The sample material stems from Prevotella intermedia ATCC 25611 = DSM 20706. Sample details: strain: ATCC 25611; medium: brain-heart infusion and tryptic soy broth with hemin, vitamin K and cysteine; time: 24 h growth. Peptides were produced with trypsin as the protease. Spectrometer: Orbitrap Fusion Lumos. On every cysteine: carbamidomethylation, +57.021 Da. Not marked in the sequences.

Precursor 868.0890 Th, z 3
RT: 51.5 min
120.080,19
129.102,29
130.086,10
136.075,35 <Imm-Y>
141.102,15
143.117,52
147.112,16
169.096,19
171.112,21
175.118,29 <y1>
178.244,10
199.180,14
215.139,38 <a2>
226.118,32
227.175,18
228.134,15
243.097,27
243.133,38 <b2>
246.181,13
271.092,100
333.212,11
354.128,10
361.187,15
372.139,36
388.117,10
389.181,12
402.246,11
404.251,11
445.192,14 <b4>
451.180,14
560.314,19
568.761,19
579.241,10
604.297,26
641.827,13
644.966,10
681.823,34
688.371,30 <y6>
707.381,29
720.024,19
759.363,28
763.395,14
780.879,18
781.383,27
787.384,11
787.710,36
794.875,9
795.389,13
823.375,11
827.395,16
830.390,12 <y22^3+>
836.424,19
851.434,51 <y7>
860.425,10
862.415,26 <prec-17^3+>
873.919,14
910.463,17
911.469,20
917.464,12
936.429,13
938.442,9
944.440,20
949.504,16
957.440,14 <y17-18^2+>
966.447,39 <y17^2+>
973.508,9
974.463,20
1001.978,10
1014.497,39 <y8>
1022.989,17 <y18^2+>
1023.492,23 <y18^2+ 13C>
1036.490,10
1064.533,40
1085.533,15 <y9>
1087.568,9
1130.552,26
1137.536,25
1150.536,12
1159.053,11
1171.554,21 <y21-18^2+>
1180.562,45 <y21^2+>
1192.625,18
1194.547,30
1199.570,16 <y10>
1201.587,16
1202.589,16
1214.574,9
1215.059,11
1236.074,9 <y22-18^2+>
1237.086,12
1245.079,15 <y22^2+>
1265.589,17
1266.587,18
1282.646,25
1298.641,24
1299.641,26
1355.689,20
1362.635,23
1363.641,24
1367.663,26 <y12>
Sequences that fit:
1. IESDLLGELQVPANAYYGVQTQR, carrying a potassium ion in place of a proton (+37.956 Da) at an undetermined site	90%